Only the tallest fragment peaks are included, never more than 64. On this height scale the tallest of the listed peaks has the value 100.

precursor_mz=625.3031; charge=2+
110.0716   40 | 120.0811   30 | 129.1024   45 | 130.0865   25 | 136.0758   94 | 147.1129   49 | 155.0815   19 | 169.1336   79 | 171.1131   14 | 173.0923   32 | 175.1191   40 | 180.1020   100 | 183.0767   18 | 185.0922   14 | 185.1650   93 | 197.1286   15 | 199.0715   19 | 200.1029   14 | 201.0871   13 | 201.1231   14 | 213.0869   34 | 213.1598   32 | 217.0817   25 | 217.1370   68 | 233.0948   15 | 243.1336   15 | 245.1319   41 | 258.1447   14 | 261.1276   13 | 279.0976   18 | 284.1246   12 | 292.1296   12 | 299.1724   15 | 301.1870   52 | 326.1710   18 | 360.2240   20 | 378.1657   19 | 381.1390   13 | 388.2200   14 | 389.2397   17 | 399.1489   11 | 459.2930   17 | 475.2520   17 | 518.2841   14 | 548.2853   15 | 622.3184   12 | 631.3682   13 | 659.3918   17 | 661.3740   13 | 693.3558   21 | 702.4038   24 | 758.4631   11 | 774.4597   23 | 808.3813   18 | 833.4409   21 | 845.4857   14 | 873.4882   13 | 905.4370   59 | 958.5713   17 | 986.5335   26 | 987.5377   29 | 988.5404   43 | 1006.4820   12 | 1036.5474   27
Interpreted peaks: 129.1024 y1-H2O, 130.0865 y1-NH3, 147.1129 y1, 173.0923 a2, 183.0767 b2-H2O, 201.0871 b2, 258.1447 y2-H2O, 389.2397 y3, 399.1489 b4-H2O, 518.2841 y4, 631.3682 y5, 702.4038 y6, 833.4409 y7
Peptide call: EASEMALELEK
P(correct): 0.90
Modifications: none; Molecular formula: C52H88N12O21S; Error: +0.7 ppm; Matched intensity: 17%; Bond coverage: 7 of 10; Observed mass: 1248.592 Da

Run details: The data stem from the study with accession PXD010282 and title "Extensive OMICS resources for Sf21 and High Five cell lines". Species in the dataset: Spodoptera frugiperda and Trichoplusia ni. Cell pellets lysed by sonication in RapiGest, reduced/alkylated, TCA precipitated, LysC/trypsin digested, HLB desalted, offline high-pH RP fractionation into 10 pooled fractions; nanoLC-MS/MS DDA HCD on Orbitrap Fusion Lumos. Digest: trypsin. Multiply charged fragments may be listed at their singly charged m/z, since the data were charge-deconvoluted.